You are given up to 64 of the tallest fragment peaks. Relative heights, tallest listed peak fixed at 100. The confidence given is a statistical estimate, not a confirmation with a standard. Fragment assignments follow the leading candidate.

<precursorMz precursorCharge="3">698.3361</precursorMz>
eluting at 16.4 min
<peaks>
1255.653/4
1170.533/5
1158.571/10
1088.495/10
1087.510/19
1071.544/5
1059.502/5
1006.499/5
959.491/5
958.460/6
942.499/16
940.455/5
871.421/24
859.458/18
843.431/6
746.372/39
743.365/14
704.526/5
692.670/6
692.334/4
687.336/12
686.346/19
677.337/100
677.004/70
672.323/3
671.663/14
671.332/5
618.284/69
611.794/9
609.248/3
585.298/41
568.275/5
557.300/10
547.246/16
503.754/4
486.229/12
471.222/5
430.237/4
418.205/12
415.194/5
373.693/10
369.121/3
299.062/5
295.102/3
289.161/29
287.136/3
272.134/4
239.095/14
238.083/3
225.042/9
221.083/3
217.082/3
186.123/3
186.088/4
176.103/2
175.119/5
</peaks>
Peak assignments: 175.119 is y1 +R; 289.161 is y2 +N; 418.205 is y3 +E; 547.246 is y4 +E; 618.284 is y5 +A; 746.372 is y6 +K; 373.693 is y6++; 859.458 is y7 +L; 430.237 is y7++; 1006.499 is y8 +M[Oxidation]; 503.754 is y8++; 568.275 is y9++ +E; 611.794 is y10++ +S; 415.194 is b3 +REE; 486.229 is b4 +A; 585.298 is b5 +V; 686.346 is b6 +T; 743.365 is b7 +G; 871.421 is b8 +Q; 958.460 is b9 +S; 1087.510 is b10 +E; 272.134 is y2-NH3; 942.499 is y8-CH4SO; 1071.544 is y9-CH4SO; 1158.571 is y10-CH4SO; 940.455 is b9-H2O; 471.222 is b9-NH3++; 1170.533 is b11-CH4SO; 557.300 is a5; 843.431 is a8; 1059.502 is a10; 677.004 is parent-CH4SO+++; 692.334 is parent-H2O+++; 186.088 is int. GQ; 217.082 is int. SE; 287.136 is int. TGQ; 677.337 is parent-CH4SO+++ iso1; 692.670 is parent-H2O+++ iso1
Best candidate: REEAVTGQSEM[Oxidation]LKAEENR - very high, 99%
Precursor error: +0.5 ppm; Observed mass: 2091.986 Da

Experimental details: The sample was digested using trypsin. Instrument used: Q Exactive.